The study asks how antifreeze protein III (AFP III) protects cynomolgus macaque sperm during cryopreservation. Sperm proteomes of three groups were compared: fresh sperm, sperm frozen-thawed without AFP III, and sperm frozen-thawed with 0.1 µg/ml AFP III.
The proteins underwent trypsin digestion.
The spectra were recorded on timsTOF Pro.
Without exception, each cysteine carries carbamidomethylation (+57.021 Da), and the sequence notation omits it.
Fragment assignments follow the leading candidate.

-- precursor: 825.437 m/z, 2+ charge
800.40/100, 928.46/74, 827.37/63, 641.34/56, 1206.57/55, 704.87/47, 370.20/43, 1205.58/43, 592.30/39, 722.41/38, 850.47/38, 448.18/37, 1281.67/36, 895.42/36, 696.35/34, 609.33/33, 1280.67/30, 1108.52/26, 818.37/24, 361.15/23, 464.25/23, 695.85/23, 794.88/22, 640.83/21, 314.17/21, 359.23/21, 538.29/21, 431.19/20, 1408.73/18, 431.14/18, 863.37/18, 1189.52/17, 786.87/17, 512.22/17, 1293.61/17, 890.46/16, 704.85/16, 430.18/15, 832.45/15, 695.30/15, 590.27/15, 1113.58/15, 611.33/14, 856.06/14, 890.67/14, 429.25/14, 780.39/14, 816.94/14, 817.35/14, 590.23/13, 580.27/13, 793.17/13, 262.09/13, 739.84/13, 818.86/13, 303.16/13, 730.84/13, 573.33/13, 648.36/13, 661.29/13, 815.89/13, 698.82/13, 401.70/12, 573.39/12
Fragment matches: 370.20 b3+, 538.29 b5+, 590.27 y5+, 592.30 b6-NH3+, 609.33 b6+, 640.83 y12++, 695.85 y13-H2O++, 696.35 y13-NH3++, 704.87 y13++, 722.41 b7+, 800.40 y7+, 816.94 precursor-NH3++, 832.45 b8-H2O+, 850.47 b8+, 928.46 y8+, 1280.67 y12+, 1281.67 y12+ iso1, 1408.73 y13+
Leading candidate: LQQPAALQPLASCPR, 99%
Monoisotopic mass: 1648.8719 Da; Explained intensity: 41%; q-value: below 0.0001; Order taken from the database: L1-Q2, P4-A5, P9-L10, A11-R15